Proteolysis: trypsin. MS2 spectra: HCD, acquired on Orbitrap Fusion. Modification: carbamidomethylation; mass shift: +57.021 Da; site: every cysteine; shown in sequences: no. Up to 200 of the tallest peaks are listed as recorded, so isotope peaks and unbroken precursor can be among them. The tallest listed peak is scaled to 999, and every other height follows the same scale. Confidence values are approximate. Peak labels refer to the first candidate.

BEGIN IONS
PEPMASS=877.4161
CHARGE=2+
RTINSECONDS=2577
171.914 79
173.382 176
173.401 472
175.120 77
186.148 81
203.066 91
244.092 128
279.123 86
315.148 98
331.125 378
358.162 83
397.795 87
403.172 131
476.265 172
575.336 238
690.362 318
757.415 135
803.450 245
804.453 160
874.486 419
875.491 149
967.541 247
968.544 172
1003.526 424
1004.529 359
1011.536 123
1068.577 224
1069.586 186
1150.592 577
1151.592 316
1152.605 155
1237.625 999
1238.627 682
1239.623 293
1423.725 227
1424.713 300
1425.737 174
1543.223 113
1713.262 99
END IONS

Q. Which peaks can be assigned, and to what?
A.
y1	175.120
y4	476.265
y5	575.336
y6	690.362
y7	803.450
y8	874.486
y9	1003.526
y10	1150.592
y11	1237.625
y12	1423.725
b2	203.066
b3	331.125
int. DQ	244.092
int. QW	315.148
y7 iso1	804.453
y8 iso1	875.491
y9 iso1	1004.529
y10 iso1	1151.592
y10 iso2	1152.605
y11 iso1	1238.627
y11 iso2	1239.623

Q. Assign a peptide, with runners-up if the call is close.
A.
1. SDQWSFEALDVAVMR (0.99)

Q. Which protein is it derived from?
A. Pyridoxal 5'-phosphate synthase subunit PdxT (pdxT, A0A0D8FXA7), residues 94 to 108.